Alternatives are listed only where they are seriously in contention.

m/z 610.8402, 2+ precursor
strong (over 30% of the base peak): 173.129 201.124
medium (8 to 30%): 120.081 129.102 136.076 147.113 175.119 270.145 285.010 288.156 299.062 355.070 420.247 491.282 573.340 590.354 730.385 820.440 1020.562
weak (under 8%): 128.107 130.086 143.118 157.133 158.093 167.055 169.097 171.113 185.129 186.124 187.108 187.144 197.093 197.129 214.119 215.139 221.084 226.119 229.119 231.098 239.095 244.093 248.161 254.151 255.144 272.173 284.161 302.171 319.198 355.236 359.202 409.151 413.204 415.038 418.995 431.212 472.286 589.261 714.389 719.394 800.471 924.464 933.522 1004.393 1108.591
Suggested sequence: SLSITEVATATK
Confidence: confident
Modifications: none; Elemental formula: C52H93N13O20; Intensity explained: 60%; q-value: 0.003; Neutral mass: 1219.666 Da; Residues whose order the peaks leave open: S1-L2
Peak annotations: y1 147.113, y2 248.161, y3 319.198, y4 420.247, y5 491.282, y6 590.354, y7 719.394, y8 820.440, y9 933.522, y10 1020.562, b2 201.124, b3 288.156, y1-H2O 129.102, y1-NH3 130.086, y3-NH3 302.171, b3-H2O 270.145, a2 173.129, VA-CO internal 143.118, VA internal 171.113, IT-CO internal 187.144, IT-H2O internal 197.129, IT internal 215.139, EV internal 229.119, TE internal 231.098, SITE internal 431.212

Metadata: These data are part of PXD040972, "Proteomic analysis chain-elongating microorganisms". Protease used: trypsin. The measurements used Q Exactive as the mass spectrometer and HCD for fragmentation.